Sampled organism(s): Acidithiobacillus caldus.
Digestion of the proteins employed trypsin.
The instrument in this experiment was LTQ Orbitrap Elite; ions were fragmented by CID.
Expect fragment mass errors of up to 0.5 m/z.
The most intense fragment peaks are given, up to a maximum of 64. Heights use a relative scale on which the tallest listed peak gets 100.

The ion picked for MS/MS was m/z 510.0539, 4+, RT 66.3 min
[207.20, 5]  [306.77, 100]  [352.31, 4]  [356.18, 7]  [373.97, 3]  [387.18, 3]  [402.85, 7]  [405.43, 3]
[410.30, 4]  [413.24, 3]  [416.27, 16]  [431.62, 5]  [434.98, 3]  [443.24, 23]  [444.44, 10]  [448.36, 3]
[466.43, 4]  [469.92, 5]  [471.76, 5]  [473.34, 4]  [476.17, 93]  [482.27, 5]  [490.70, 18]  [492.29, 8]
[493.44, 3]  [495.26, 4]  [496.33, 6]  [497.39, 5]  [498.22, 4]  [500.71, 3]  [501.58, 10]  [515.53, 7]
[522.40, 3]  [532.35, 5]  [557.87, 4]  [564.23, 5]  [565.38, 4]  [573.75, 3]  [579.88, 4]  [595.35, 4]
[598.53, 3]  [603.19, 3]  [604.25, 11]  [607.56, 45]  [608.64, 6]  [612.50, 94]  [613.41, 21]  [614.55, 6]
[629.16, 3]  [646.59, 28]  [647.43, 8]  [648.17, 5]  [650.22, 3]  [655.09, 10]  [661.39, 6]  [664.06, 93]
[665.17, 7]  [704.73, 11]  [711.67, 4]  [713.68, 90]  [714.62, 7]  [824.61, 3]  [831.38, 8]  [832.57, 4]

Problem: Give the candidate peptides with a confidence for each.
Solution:
* TGHLPPLDPSVVIVPAGIVR	high

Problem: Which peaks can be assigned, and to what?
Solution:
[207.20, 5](n/a)  [306.77, 100](y6^2)  [352.31, 4](n/a)  [356.18, 7](n/a)  [373.97, 3](n/a)  [387.18, 3](n/a)  [402.85, 7](n/a)  [405.43, 3](n/a)
[410.30, 4](n/a)  [413.24, 3](n/a)  [416.27, 16](b8^2)  [431.62, 5](n/a)  [434.98, 3](n/a)  [443.24, 23](n/a)  [444.44, 10](n/a)  [448.36, 3](n/a)
[466.43, 4](n/a)  [469.92, 5](n/a)  [471.76, 5](n/a)  [473.34, 4](n/a)  [476.17, 93](n/a)  [482.27, 5](n/a)  [490.70, 18](n/a)  [492.29, 8](n/a)
[493.44, 3](n/a)  [495.26, 4](n/a)  [496.33, 6](n/a)  [497.39, 5](n/a)  [498.22, 4](n/a)  [500.71, 3](n/a)  [501.58, 10](n/a)  [515.53, 7](y5)
[522.40, 3](n/a)  [532.35, 5](n/a)  [557.87, 4](n/a)  [564.23, 5](n/a)  [565.38, 4](n/a)  [573.75, 3](n/a)  [579.88, 4](n/a)  [595.35, 4](n/a)
[598.53, 3](n/a)  [603.19, 3](n/a)  [604.25, 11](y12^2)  [607.56, 45](b12^2)  [608.64, 6](n/a)  [612.50, 94](y6)  [613.41, 21](y6 isotope)  [614.55, 6](n/a)
[629.16, 3](n/a)  [646.59, 28](n/a)  [647.43, 8](n/a)  [648.17, 5](n/a)  [650.22, 3](n/a)  [655.09, 10](b13-H2O^2)  [661.39, 6](n/a)  [664.06, 93](b13^2)
[665.17, 7](n/a)  [704.73, 11](b14-H2O^2)  [711.67, 4](y7)  [713.68, 90](b14^2)  [714.62, 7](n/a)  [824.61, 3](y8)  [831.38, 8](n/a)  [832.57, 4](n/a)